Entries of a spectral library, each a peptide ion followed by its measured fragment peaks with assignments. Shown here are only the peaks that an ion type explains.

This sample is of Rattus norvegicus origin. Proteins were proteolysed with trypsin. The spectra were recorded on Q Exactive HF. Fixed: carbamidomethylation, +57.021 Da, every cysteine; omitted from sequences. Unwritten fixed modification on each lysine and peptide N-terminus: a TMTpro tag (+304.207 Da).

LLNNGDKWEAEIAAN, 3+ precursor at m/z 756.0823
115.0866 / 26 int(AA-CO)
143.0815 / 25 int(AA)
159.0917 / 241 imm W
185.1284 / 28 int(IA)
187.0713 / 65 y2-NH3
201.0870 / 48 int(EA)
204.0979 / 89 y2
275.1351 / 35 y3
305.2147 / 112 cleaved tag
314.1713 / 26 int(AEI)
316.1294 / 49 int(WE)
387.1675 / 25 int(WEA)
390.3043 / 29 a1
418.2987 / 186 b1
531.3830 / 151 b2
605.3580 / 28 int(GDK)
619.3895 / 29 int(KW)
645.4263 / 145 b3
748.4323 / 45 int(KWE)
759.4693 / 76 b4
816.4896 / 45 b5
914.4909 / 30 b6-NH3
1335.8250 / 61 a7
1346.7946 / 275 b7-NH3
1363.8195 / 1000 b7
1521.9045 / 123 a8
1532.8717 / 114 b8-NH3
1549.8944 / 319 b8
1650.9485 / 49 a9
1661.9216 / 83 b9-NH3
1678.9412 / 379 b9
1721.9828 / 25 a10
1732.9561 / 35 b10-NH3
1749.9784 / 266 b10
1861.0209 / 100 b11-H2O
Confidence: 99%